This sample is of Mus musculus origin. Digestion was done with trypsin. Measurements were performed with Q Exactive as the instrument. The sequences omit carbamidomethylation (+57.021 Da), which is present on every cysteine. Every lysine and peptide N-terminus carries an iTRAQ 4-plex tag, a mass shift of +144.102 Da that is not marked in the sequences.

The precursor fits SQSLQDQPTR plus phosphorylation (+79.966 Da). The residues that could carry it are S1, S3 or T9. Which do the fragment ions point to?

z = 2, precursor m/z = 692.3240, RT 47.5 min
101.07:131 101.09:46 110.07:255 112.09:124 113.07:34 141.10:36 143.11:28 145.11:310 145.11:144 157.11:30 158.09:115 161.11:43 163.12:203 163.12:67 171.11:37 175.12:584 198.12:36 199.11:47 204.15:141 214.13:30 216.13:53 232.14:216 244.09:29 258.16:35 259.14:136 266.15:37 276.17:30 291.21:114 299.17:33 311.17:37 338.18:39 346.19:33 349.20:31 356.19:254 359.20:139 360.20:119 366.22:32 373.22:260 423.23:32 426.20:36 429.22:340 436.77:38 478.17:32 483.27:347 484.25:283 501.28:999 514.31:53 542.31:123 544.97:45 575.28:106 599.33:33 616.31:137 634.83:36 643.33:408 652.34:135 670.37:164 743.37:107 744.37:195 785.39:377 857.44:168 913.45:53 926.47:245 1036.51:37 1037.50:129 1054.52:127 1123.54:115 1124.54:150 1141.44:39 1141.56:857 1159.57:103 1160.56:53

S3 carries the modification: SQS(ph)LQDQPTR. b1 at 232.14 and b2 at 360.20 will fit S3 but will not fit S1. Agreement with y3 at 373.22, y4 at 501.28 and y6 at 744.37 is found for S3 but not for T9.

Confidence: confident
Ion assignments: 101.07 -> Q immonium, 112.09 -> R-NH3 immonium, 145.11 -> intact tag, 157.11 -> y1-H2O, 158.09 -> y1-NH3, 171.11 -> internal PT-CO, 175.12 -> y1, 199.11 -> internal PT, 204.15 -> a1, 232.14 -> b1, 244.09 -> internal QD, 258.16 -> y2-H2O, 259.14 -> y2-NH3, 276.17 -> y2, 356.19 -> y3-NH3, 360.20 -> b2, 373.22 -> y3, 429.22 -> y7++, 483.27 -> y4-H2O, 484.25 -> y4-NH3, 501.28 -> y4, 542.31 -> b4-H3PO4, 616.31 -> y5, 643.33 -> p-H3PO4++, 670.37 -> b5-H3PO4, 744.37 -> y6, 785.39 -> b6-H3PO4, 857.44 -> y7, 913.45 -> b7-H3PO4, 926.47 -> y8-H3PO4, 1054.52 -> y9-H3PO4